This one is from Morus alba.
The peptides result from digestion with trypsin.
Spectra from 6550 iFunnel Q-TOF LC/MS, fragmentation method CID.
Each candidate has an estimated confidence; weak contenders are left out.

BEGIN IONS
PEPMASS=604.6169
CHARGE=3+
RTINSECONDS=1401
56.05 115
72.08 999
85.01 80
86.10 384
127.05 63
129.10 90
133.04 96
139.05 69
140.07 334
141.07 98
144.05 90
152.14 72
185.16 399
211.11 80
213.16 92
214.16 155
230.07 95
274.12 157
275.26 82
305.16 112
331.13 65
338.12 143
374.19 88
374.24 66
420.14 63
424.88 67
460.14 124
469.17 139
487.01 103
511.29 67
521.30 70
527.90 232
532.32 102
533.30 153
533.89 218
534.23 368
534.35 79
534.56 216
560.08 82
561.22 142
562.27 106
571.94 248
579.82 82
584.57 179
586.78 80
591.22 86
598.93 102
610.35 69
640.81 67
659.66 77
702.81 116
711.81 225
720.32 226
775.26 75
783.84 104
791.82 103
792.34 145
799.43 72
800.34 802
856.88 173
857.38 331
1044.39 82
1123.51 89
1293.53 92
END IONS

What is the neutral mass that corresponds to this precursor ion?
That works out to 1810.829 Da: (m/z − 1.00728) × 3.

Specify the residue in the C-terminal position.
Lysine, K.

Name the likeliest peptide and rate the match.
1. VLC[Carbamidomethyl]C[Carbamidomethyl]GVC[Carbamidomethyl]HTDVHQVK, probability 99%

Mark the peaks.
y3	374.24
y4	511.29
y9	1123.51
y9²⁺	562.27
y12²⁺	720.32
y13²⁺	800.34
y13³⁺	533.89
y14²⁺	856.88
b13²⁺	783.84
y12-NH3²⁺	711.81
y13-NH3²⁺	791.82
a2	185.16
V immonium	72.08
L/I immonium	86.10
C(cam) immonium	133.04
y13³⁺ 13C	534.23
y14²⁺ 13C	857.38